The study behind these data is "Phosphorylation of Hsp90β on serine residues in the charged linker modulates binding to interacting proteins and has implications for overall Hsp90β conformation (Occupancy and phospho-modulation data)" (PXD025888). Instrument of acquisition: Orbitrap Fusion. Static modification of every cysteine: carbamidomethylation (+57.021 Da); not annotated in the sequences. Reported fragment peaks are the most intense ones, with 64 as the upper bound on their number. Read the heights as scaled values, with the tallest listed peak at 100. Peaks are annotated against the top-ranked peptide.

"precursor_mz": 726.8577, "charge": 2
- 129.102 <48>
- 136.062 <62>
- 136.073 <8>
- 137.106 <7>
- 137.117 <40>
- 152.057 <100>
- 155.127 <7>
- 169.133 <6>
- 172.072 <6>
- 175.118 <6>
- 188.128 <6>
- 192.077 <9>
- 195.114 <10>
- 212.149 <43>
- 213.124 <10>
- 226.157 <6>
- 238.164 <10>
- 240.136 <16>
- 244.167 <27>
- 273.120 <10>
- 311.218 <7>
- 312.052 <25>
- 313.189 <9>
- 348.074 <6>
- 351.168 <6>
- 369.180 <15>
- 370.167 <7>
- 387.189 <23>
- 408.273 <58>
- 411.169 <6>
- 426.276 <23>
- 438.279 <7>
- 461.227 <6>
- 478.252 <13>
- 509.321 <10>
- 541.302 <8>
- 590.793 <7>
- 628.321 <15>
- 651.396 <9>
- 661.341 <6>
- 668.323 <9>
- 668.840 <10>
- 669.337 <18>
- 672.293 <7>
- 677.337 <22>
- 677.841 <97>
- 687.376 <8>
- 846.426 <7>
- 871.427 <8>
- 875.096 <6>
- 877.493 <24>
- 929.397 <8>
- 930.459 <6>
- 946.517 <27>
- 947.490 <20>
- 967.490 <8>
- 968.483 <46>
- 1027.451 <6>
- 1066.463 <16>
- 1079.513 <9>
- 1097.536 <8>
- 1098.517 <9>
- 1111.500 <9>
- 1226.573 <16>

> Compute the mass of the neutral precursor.
Neutral mass = 2 × (m/z − 1.00728) = 1451.701 Da.

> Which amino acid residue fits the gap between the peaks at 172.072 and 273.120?
The spacing comes out at 101.048. That corresponds to threonine (T), residue mass 101.048.

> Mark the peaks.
{"y1 +K(+8)": 155.127, "y2 +G": 212.149, "y3 +V": 311.218, "y4 +P": 408.273, "y5 +T": 509.321, "y7 +AA": 651.396, "y9 +PE": 877.493, "y11++ +K(+8)S(ph)": 590.793, "b2 +NG": 172.072, "b3 +T": 273.120, "y1-H2O": 137.117, "y10-H3PO4": 946.517, "b5-H3PO4": 478.252, "b9-H3PO4": 846.426, "b10-H2O": 1027.451, "int(PEAA)": 369.180}

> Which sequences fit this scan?
1) NGTK(+8)S(ph)PEAATPVGK(+8)	secure

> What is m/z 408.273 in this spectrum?
m/z 408.273: y4, the last 4 residues (PVGK), charge 1+.

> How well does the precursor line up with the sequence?
The calculated m/z comes out at 726.8569, for an error of +1.1 ppm.

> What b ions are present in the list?
b2 and b3.

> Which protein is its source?
Protein TASOR 2 (TASOR2, Q5VWN6), residues 681 to 694.